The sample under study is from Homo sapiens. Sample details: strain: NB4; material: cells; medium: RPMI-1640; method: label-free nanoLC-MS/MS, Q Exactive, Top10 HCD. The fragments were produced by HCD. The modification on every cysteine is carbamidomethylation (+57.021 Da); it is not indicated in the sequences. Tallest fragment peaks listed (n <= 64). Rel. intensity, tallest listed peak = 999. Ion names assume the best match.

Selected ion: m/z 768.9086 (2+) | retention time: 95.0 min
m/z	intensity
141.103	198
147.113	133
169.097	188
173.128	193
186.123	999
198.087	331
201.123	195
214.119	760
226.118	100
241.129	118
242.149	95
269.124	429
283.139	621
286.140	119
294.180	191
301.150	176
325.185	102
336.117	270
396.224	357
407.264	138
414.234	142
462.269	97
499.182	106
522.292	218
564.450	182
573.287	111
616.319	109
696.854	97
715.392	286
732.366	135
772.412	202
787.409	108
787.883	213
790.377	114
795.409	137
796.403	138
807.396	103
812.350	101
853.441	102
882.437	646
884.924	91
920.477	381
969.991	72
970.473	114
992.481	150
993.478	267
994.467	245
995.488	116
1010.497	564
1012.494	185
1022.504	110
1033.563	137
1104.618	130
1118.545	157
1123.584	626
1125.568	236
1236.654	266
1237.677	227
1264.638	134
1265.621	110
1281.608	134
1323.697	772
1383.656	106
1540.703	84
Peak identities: 147.113 is y1+ +K, 294.180 is y2+ +F, 407.264 is y3+ +L, 522.292 is y4+ +D, 795.409 is y6+ +CI, 882.437 is y7+ +S, 1010.497 is y8+ +Q, 1123.584 is y9+ +L, 1236.654 is y10+ +L, 1323.697 is y11+ +S, 214.119 is b2+ +NV, 301.150 is b3+ +S, 414.234 is b4+ +L, 992.481 is y8-H2O+, 993.478 is y8-NH3+, 283.139 is b3-H2O+, 396.224 is b4-H2O+, 186.123 is a2+, 173.128 is internal-SL-CO, 201.123 is internal-SL, 242.149 is internal-LQ
What it could be: {"NVSLLQSCIDLFK": "99%"}
Elemental formula: C68H113N17O21S | Theoretical neutral mass: 1535.8018 Da | Error: +0.6 ppm | Matched intensity: 53% | Backbone bonds with an ion: 10 of 12 | From protein: Sorting nexin-5 (SNX5, Q9Y5X3) | Position in protein: 390-402 | Species: Homo sapiens | Measured neutral mass: 1535.803 Da | Order not fixed by the main ion series: N1-V2, C8-I9